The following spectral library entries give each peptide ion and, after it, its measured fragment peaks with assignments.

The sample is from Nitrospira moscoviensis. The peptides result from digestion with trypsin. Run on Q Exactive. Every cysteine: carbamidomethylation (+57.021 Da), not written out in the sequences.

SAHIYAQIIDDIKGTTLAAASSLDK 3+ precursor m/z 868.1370
183.150 | 55; 185.191 | 999; 197.129 | 48; 199.181 | 34; 201.124 | 36; 203.201 | 128;
211.145 | 40; 212.103 | 35; 215.140 | 30; 223.156 | 40; 226.119 | 32; 251.151 | 38;
262.140 | 50 = y2; 278.125 | 69 = b3-H2O; 296.136 | 281 = b3; 301.130 | 30; 325.113 | 96; 363.169 | 31 = int YAQ;
409.221 | 78 = b4; 416.226 | 71; 462.258 | 36 = y4; 476.254 | 30 = int IYAQ; 549.291 | 36 = y5; 572.282 | 50 = b5;
620.327 | 39 = y6; 691.365 | 33 = y7; 762.398 | 52 = y8; 771.378 | 63 = b7; 828.463 | 54; 847.913 | 38;
875.481 | 29 = y9; 884.470 | 41 = b8; 976.531 | 32 = y10; 1008.629 | 50; 1065.649 | 85; 1134.600 | 86 = y12;
1136.681 | 48; 1137.663 | 31; 1262.699 | 34 = y13; 1322.745 | 33
Confidence: almost certain